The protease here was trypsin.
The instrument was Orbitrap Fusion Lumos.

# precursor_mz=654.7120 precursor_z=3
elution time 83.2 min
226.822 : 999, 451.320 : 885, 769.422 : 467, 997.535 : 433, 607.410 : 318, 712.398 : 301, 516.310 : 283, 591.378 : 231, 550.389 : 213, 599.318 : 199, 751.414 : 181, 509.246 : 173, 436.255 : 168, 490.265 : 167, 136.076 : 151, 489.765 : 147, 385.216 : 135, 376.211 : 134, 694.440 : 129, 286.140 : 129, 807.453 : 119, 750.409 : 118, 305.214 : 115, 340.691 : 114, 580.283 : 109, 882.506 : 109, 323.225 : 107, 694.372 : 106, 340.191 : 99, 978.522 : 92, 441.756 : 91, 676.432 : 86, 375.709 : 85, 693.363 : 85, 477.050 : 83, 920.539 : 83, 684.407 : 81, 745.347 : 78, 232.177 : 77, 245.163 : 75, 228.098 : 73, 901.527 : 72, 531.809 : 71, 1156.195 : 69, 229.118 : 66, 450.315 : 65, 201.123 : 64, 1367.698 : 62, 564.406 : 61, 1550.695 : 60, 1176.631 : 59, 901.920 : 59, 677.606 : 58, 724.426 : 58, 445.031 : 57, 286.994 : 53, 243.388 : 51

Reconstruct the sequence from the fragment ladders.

A neutral mass of 1961.114 Da follows from the precursor at m/z 654.7120 with charge 3+.

Reading from the C-terminal end, the y series starts at water plus a proton (19.018):
y1 451.320: +432.302 = K(+304.21)
y2 550.389: +99.069 = V
y3 607.410: +57.021 = G
y4 694.440: +87.030 = S
Last y -> MH+ (whole peptide): 1267.68 = unidentified residues

From a start of one proton (1.007), the b ions read from the N-terminal end:
b1 436.255: +435.248 = M with the terminal +304.21
b2 599.318: +163.063 = Y
b3 712.398: +113.080 = L/I
b4 769.422: +57.024 = G
b5 882.506: +113.084 = L/I
b6 997.535: +115.029 = D

The complement of y 694.440 lies 271.15 from b 997.535: unidentified residues

These singly charged ions give only part of the sequence: (tmtpro)-MYLGLD<271.15>SGVK(tmtpro). Any L could be I.

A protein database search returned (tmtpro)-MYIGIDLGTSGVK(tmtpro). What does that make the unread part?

LGT accounts for the 271.15 gap (calc. 271.153).
Calculated mass 1961.115 Da; observed 1961.114 Da.

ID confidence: almost certain, 99%
Peaks accounted for:
y_1	451.320
y_2	550.389
y_3	607.410
y_4	694.440
b_1	436.255
b_2	599.318
b_3	712.398
b_4	769.422
b_5	882.506
b_6	997.535
y_4-H2O	676.432
y_8-H2O++	531.809
b_4-H2O	751.414
a_3	684.407
ID-CO internal	201.123
ID internal	229.118
GID internal	286.140
Imm-Y	136.076
intact tag	305.214